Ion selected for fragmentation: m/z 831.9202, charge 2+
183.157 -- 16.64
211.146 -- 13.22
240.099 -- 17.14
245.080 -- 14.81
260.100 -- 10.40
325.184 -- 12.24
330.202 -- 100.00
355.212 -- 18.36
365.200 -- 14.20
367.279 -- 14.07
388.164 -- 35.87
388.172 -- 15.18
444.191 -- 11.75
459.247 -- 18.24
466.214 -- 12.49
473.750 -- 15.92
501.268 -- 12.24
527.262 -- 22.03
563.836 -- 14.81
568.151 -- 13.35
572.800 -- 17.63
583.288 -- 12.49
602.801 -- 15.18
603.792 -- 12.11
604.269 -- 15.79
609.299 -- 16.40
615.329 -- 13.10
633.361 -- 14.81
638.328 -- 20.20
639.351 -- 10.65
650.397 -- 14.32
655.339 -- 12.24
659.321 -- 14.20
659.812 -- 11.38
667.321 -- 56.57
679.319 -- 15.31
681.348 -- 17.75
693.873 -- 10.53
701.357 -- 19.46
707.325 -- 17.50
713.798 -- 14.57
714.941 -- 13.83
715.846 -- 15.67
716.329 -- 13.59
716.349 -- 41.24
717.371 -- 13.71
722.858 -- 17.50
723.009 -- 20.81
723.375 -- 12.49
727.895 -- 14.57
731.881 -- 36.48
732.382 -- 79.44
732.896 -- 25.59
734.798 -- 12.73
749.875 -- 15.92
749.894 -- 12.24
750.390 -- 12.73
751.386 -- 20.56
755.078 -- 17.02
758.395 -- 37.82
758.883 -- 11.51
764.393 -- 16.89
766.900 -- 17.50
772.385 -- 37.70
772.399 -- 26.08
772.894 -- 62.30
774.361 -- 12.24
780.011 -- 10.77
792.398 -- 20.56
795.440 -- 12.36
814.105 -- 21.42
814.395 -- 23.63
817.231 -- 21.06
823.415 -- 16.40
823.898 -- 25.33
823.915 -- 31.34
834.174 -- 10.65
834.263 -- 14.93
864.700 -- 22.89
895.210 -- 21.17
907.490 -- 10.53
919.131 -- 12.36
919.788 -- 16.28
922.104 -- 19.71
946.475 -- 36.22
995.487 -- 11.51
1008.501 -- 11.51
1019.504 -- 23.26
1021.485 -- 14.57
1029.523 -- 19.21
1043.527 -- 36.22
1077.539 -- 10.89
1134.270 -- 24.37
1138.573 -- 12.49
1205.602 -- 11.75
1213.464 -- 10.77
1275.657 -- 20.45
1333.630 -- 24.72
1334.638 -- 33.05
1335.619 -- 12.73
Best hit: MQQPAVHVQGQEPLT (almost certain, 99%)
PTMs: none | Calculated monoisotopic mass: 1661.8195 Da | Backbone bonds with an ion: 7 of 14 | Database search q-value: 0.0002 | Source protein: Polyadenylate-binding protein 1 (Pabpc1, P29341) | Location: 532-546 | Species: Mus musculus
Explained peaks: 330.202: y3; 667.321: b12^2; 772.385: y7; 388.164: b3; 1334.638: b12 13C; 823.915: p-NH3^2 13C; 1333.630: b12; 1019.504: b9; 1275.657: y12; 638.328: y12^2; 459.247: y4; 707.325: b13-NH3^2; 823.415: p-NH3^2; 715.846: b13^2; 602.801: b11^2; 774.361: b7-H2O; 1008.501: y9

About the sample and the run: Sampled organism(s): Mus musculus. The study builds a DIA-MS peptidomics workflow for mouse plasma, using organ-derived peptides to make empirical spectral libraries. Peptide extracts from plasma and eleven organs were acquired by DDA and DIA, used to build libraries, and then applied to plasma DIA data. No protease was added before measurement. MS/MS acquired on timsTOF HT.